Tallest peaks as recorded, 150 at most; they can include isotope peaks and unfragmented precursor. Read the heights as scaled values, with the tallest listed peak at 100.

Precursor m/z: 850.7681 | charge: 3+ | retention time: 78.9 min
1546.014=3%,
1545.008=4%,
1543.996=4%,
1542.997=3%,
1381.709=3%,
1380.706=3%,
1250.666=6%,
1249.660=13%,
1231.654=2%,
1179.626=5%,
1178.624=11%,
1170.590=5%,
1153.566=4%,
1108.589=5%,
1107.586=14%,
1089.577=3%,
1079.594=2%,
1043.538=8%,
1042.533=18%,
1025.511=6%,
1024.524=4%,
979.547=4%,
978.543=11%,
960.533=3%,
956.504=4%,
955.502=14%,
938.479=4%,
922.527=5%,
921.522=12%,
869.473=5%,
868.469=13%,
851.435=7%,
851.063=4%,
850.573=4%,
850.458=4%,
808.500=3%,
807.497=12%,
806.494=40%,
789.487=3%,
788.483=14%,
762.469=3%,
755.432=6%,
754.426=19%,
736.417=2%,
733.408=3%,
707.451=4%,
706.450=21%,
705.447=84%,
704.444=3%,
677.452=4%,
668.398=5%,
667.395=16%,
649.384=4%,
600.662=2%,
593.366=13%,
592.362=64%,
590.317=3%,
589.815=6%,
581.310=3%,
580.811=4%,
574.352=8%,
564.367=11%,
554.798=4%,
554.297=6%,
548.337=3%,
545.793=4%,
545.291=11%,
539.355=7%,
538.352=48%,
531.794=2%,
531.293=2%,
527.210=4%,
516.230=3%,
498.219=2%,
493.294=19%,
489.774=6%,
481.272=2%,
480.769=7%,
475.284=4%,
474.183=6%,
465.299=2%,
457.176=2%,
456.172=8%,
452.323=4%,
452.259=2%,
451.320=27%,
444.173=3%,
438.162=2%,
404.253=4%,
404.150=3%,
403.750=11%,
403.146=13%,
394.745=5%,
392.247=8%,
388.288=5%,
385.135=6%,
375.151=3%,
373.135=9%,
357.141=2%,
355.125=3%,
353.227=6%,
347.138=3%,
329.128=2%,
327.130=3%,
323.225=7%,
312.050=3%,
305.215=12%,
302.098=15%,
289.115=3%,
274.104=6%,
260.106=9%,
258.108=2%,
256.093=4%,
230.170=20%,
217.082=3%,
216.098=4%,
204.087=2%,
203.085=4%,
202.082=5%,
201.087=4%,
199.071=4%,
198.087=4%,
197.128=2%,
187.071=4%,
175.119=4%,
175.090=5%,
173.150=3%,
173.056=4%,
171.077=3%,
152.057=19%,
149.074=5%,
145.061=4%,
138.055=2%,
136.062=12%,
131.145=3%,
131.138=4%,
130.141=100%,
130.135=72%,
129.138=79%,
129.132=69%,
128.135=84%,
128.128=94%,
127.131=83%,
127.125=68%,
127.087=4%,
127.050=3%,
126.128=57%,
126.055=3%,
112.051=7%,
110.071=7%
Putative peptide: (tmtpro)-STVLTN(deam)GEAAMQSSNSESK(tmtpro) - 99%
Mods: a TMTpro tag on the N-terminus, deamidation on N6 and a TMTpro tag on K19
Formula: C92[13C]14H178N24[15N]4O41S
Calculated monoisotopic mass: 2549.2776 Da
Bond coverage: 18 of 18
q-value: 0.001
Protein: ATP-dependent RNA helicase DDX18 (DDX18, Q9NVP1)
Protein positions: 90-108
Residues the ladder does not order: none
Assignments: 126.13 tag reporter; 127.13 tag reporter; 127.13 tag reporter; 128.13 tag reporter; 128.14 tag reporter; 129.13 tag reporter; 129.14 tag reporter; 130.14 tag reporter; 130.14 tag reporter; 131.14 tag reporter; 131.15 tag reporter; 145.06 int(N(deam)G-CO); 173.06 int(N(deam)G); 175.09 int(AM-CO); 187.07 int(GE); 198.09 int(QS-H2O); 199.07 int(TN(deam)-H2O); 201.09 int(EA); 202.08 int(SN); 203.09 int(AM); 216.10 int(QS); 217.08 int(TN(deam)); 256.09 int(TN(deam)G-H2O); 258.11 int(GEA); 260.11 int(MQ); 274.10 int(TN(deam)G); 289.12 int(SSN); 302.10 int(N(deam)GE); 305.22 whole tag; 329.13 int(MQS-H2O); 347.14 int(MQS); 373.14 int(N(deam)GEA); 392.25 b1; 403.15 int(TN(deam)GE); 404.15 int(TN(deam)GE) iso1; 451.32 y1; 452.32 y1 iso1; 465.30 a2; 475.28 b2-H2O; 493.29 b2; 538.35 y2; 539.36 y2 iso1; 564.37 a3; 574.35 b3-H2O; 592.36 b3; 593.37 b3 iso1; 649.38 y3-H2O; 667.40 y3; 668.40 y3 iso1; 677.45 a4; 705.45 b4; 706.45 b4 iso1; 707.45 b4 iso2; 736.42 y4-H2O; 754.43 y4; 755.43 y4 iso1; 788.48 b5-H2O; 789.49 b5-H2O iso1; 806.49 b5; 807.50 b5 iso1; 808.50 b5 iso2; 868.47 y5; 869.47 y5 iso1; 921.52 b6; 922.53 b6 iso1; 938.48 y6-NH3; 955.50 y6; 956.50 y6 iso1; 960.53 b7-H2O; 978.54 b7; 979.55 b7 iso1; 1024.52 y7-H2O; 1025.51 y7-NH3; 1042.53 y7; 1043.54 y7 iso1; 1079.59 a8; 1089.58 b8-H2O; 1107.59 b8; 1108.59 b8 iso1; 1153.57 y8-NH3; 1170.59 y8; 1178.62 b9; 1179.63 b9 iso1; 1231.65 b10-H2O; 1249.66 b10; 1250.67 b10 iso1; 1380.71 b11; 1381.71 b11 iso1

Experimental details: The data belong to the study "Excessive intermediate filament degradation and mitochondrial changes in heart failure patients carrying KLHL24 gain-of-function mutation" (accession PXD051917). Organism(s): Homo sapiens. Protein cleavage by trypsin. MS2 spectra: HCD, acquired on Orbitrap Exploris 480.